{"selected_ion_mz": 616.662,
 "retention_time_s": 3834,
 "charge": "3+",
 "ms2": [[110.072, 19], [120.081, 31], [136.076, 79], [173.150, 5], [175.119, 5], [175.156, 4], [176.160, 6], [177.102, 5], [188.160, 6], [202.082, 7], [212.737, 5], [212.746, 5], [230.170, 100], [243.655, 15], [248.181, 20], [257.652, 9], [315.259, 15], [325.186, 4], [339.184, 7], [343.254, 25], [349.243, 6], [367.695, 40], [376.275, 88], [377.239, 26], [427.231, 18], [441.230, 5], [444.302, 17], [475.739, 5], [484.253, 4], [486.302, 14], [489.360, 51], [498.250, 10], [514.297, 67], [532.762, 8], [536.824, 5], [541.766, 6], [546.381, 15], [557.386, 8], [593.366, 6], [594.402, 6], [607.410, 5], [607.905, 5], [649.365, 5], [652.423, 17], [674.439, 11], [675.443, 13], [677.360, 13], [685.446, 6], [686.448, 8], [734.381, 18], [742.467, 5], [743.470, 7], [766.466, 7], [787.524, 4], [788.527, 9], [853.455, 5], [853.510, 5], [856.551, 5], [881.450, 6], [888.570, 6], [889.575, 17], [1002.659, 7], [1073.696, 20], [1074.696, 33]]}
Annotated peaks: 376.275 -> y1 | 489.360 -> y2 | 652.423 -> y3 | 766.466 -> y4 | 377.239 -> b1 | 514.297 -> b2 | 257.652 -> b2++ | 677.360 -> b3 | 339.184 -> b3++ | 734.381 -> b4 | 367.695 -> b4++ | 881.450 -> b5 | 441.230 -> b5++ | 498.250 -> b6++ | 541.766 -> b7++ | 532.762 -> b7-H2O++ | 349.243 -> a1 | 486.302 -> a2 | 649.365 -> a3 | 853.455 -> a5 | 202.082 -> NS internal | 110.072 -> imm(H) | 120.081 -> imm(F) | 136.076 -> imm(Y) | 230.170 -> tag ion
Sequences that fit:
1. [+229.1629]-FHYGFNSNYLK[+229.1629] | secure, 99%
Modifications: a TMT 6/10/11-plex tag on the N-terminus and a TMT 6/10/11-plex tag on K11
Elemental formula: C83[13C]8H128N18[15N]2O21
Calculated mass: 1846.9772 Da
Cleavages seen: 10 of 10
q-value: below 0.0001
Protein: Epoxide hydrolase 1 (EPHX1, A0A9L0TSG4)
Residues: 184-194
Taxon: Equus caballus
Precursor neutral mass: 1846.964 Da
Likely also present: [+229.1629]-LTIQGLK[+229.1629]/2 at m/z 615.91, with 444.302 -> b2 | 546.381 -> y3 | 557.386 -> b3 | 674.439 -> y4 | 685.446 -> b4 | 742.467 -> b5 | 787.524 -> y5 | 888.570 -> y6

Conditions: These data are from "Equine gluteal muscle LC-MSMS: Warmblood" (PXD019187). Species sampled: Equus caballus. Recorded for this sample: strain: Warmblood; material: gluteus medius muscle; mixed groups: myofibrillar myopathy and control horses in one TMT10 set; extract: RIPA buffer protein extract, tryptic peptides. The protease here was trypsin. Instrument of acquisition: Q Exactive HF.